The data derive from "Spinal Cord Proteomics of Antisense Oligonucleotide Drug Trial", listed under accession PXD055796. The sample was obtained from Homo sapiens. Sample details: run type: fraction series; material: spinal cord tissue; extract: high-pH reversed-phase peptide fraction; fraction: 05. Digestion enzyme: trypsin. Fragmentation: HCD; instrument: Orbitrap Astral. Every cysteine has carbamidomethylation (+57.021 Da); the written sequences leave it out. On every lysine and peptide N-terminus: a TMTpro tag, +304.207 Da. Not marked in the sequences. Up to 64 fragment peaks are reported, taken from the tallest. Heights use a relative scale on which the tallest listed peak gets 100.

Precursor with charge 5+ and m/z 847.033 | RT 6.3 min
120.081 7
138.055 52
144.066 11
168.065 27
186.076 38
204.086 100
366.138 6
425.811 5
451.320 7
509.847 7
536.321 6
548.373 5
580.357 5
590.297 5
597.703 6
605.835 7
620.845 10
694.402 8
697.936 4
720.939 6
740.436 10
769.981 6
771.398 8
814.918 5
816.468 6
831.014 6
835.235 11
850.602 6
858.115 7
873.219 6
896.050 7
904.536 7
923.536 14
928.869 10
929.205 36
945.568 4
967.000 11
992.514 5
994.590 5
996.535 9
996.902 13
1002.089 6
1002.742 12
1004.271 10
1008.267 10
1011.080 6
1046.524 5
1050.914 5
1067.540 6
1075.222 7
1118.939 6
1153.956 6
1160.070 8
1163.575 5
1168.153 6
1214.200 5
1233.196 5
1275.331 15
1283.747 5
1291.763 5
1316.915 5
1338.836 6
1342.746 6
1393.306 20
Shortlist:
  KIPAINQTITEANEK carrying about 1648 Da of N-glycan of unsettled composition, taking the precursor as the M+1 isotope peak (prob. 0.90)
Measured neutral mass: 4230.129 Da
Peak annotations: 138.06 = HexNAc fragment oxonium; 144.07 = HexNAc fragment oxonium; 168.07 = HexNAc-2H2O oxonium; 186.08 = HexNAc-H2O oxonium; 204.09 = HexNAc oxonium; 366.14 = HexHexNAc oxonium; 425.81 = b(2)++; 451.32 = y(1); 509.85 = b(4)++; 580.36 = y(2); 694.40 = y(3); 850.60 = b(2); 929.21 = Y1+++; 996.90 = Y2+++; 1002.09 = b(13)++; 1050.91 = Y3+++; 1291.76 = Y0++; 1393.31 = Y1++